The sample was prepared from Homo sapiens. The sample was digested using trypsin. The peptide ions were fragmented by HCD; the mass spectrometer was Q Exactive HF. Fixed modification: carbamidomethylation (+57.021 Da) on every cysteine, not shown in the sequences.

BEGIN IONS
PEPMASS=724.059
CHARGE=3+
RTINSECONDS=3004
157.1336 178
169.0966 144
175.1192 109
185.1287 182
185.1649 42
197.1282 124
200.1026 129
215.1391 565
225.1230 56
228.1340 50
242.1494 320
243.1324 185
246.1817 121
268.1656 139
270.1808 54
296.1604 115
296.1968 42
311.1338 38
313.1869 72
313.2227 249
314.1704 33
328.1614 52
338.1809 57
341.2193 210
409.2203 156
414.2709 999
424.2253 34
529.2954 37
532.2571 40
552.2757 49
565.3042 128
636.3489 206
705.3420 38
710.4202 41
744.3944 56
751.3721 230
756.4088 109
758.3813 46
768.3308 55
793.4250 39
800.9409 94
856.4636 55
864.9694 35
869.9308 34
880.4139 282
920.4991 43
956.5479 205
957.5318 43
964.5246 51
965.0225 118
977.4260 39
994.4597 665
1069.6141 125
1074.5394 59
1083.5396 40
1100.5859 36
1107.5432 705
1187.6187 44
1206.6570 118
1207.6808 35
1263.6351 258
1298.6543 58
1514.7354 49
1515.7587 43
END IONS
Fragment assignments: 414.2709 is y4, 215.1391 is a2, 341.2193 is int LNI, 956.5479 is y9, 243.1324 is b2, 268.1656 is int PAV, 1069.6141 is y10, 246.1817 is y2, 296.1604 is b3-18, 800.9409 is y15^2, 313.1869 is y6-17^2, 338.1809 is int HIS, 225.1230 is b2-18, 744.3944 is y14^2, 856.4636 is y16-17^2, 328.1614 is int AQQ, 964.5246 is y18^2, 552.2757 is b5-18, 920.4991 is y17-17^2, 1083.5396 is b10-18, 529.2954 is y5, 864.9694 is y16^2, 869.9308 is b16-18^2, 424.2253 is b4-18, 314.1704 is b3
Proposed peptide: ELAQQIGSHHISLNIDPAVK
Confidence: secure, 99%
PTMs: none
Molecular formula: C95H156N28O30
Matched intensity: 40%
Bond coverage: 10 of 19
From protein: Glutamine-dependent NAD(+) synthetase (NADSYN1, Q6IA69)
Location: 433-452
Precursor neutral mass: 2169.155 Da
Order not shown by the fragments: E1-L2, G7-H10, S12-I15, P17-A18, V19-K20